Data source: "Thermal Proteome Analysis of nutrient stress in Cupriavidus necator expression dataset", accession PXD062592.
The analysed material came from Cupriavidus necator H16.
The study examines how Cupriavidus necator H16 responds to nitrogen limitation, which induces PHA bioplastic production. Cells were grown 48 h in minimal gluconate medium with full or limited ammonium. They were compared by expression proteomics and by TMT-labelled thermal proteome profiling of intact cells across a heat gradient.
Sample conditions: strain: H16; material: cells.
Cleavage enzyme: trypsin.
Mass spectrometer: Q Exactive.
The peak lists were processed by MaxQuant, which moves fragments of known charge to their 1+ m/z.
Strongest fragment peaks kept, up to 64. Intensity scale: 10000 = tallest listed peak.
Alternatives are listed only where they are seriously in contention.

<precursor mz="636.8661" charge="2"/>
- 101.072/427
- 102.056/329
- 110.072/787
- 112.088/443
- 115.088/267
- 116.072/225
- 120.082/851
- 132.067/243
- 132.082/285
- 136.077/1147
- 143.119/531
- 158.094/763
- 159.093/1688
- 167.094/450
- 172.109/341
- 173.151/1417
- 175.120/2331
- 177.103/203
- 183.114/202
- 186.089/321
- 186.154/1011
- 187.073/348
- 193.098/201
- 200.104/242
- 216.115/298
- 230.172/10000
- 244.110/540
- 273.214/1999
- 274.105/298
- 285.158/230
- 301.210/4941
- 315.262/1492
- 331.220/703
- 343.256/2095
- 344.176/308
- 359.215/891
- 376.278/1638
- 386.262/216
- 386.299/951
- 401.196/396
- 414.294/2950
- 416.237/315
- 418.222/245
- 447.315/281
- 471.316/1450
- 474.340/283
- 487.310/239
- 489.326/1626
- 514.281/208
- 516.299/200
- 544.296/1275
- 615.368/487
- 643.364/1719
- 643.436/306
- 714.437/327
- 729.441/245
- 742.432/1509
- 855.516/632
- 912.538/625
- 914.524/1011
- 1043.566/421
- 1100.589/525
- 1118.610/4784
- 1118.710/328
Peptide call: [+229.1629]-EGQVVLGWR
ID confidence: 99%
Modified residues: a TMT 6/10/11-plex tag on the N-terminus
Elemental formula: C55[13C]4H94N15[15N]O15
Calculated mass: 1271.7189 Da
Error: -1.0 ppm
Matched intensity: 43%
Cleavages seen: 8 of 8
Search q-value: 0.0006
Protein match: Glutamate synthase [NADPH] large chain (gltB1, Q0K672)
Position in protein: 142-150
Organism: Cupriavidus necator
Precursor neutral mass: 1271.718 Da
Peak labels:
175.120 y1+
418.222 y3+
729.441 y6+
914.524 y8+
359.215 b1+
416.237 b2+
544.296 b3+
643.364 b4+
742.432 b5+
855.516 b6+
912.538 b7+
158.094 y1-NH3+
344.176 y2-NH3+
401.196 y3-NH3+
514.281 y4-NH3+
331.220 a1+
516.299 a3+
615.368 a4+
714.437 a5+
285.158 internal GQV
101.072 Imm-Q
102.056 Imm-E
112.088 Imm-R-NH3
159.093 Imm-W
230.172 whole tag